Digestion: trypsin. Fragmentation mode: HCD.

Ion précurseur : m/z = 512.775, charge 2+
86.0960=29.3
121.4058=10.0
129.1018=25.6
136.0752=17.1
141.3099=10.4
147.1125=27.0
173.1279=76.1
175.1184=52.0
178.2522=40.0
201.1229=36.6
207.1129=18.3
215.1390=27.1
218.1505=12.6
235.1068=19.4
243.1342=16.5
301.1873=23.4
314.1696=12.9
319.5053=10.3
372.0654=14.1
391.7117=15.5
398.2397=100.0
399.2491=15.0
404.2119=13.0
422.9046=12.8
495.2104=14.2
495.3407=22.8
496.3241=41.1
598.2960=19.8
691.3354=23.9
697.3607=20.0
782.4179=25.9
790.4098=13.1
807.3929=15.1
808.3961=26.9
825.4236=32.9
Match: IEAIHNEAK, 99%
Formula: C44H73N13O15 | Theoretical neutral mass: 1023.5349 Da | Intensity explained: 30% | Backbone bonds with an ion: 5 of 8 | Measured neutral mass: 1023.535 Da
Identified fragments: [(86.0960, "L/I immonium"), (129.1018, "y1-H2O"), (147.1125, "y1"), (201.1229, "y2-NH3"), (215.1390, "a2"), (218.1505, "y2"), (243.1342, "b2"), (314.1696, "b3"), (391.7117, "y7++"), (598.2960, "y5"), (782.4179, "y7"), (807.3929, "b7")]